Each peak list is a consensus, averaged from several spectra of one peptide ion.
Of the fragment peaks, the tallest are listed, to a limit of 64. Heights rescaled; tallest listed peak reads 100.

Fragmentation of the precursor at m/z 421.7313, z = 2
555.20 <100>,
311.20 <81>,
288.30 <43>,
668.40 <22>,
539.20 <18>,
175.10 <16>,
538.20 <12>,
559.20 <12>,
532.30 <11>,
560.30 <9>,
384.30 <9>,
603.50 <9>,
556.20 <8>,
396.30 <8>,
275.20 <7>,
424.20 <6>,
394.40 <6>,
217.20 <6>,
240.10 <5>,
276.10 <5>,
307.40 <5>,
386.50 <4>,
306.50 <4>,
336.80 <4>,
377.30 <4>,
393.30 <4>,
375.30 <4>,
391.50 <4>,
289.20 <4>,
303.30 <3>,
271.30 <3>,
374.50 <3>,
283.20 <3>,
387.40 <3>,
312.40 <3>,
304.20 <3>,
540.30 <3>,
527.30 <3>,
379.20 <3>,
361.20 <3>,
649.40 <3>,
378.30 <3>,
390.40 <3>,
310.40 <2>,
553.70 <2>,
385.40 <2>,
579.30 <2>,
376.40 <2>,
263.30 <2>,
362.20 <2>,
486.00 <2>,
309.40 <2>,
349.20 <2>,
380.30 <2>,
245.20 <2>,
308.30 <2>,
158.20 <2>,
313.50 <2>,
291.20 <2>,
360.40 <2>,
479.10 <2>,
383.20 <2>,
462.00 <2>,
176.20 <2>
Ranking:
1. Q[Gln->pyro-Glu]QALMLR, 0.85
2. anything else, 0.15
Monoisotopic mass: 841.4480 Da
Share of listed intensity explained: 62%
Protein match: Phage shock protein A (pspA, P0AFM6)
Residues: 136-142
Residues the ladder does not order: Q1-Q2
Fragment ions: 175.10 y1, 240.10 b2, 283.20 a3, 288.30 y2, 311.20 b3, 424.20 b4, 532.30 y4, 538.20 b5-NH3, 555.20 b5, 556.20 b5+i, 603.50 y5, 668.40 b6

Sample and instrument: Sample species: Escherichia coli. MS/MS fragmentation: CID. Fragment masses are of low resolution, good to about 0.5 m/z.